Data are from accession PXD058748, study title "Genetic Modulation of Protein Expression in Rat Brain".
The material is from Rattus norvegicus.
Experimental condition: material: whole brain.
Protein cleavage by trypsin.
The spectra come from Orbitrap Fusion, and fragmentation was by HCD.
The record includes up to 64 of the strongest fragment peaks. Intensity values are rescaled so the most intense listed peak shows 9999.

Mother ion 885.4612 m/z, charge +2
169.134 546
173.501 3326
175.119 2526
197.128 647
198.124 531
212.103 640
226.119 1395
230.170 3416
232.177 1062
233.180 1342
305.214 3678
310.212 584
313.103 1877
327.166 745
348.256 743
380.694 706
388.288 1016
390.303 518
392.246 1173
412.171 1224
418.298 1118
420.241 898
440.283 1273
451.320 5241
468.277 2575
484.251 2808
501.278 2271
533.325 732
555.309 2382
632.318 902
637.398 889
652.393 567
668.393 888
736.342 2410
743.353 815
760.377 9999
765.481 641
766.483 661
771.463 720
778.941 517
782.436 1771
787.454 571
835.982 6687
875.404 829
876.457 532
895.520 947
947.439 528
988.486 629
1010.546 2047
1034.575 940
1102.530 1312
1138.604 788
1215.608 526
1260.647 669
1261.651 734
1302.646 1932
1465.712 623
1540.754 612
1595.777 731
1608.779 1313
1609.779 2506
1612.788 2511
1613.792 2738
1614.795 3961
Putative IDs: {"(+304.21)-YSINIDQMPQTR": 0.99}
PTMs: a TMTpro tag on the N-terminus
Molecular formula: C70[13C]7H125N19[15N]2O24S
Error: -1.4 ppm
Share of listed intensity explained: 42%
Bonds covered: 9 of 11
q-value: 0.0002
Precursor neutral mass: 1768.908 Da
What each peak is:
760.377	y6+
305.214	intact tag
484.251	y4-NH3+
468.277	b1+
175.119	y1+
555.309	b2+
501.278	y4+
1010.546	b6+
1302.646	y11+
782.436	b4+
1102.530	y9+
440.283	a1+
895.520	b5+
632.318	y5+
668.393	b3+
875.404	y7+
743.353	y6-NH3+
1138.604	b7+
327.166	int PQT
380.694	y6++
988.486	y8+
876.457	precursor-H2O++
1215.608	y10+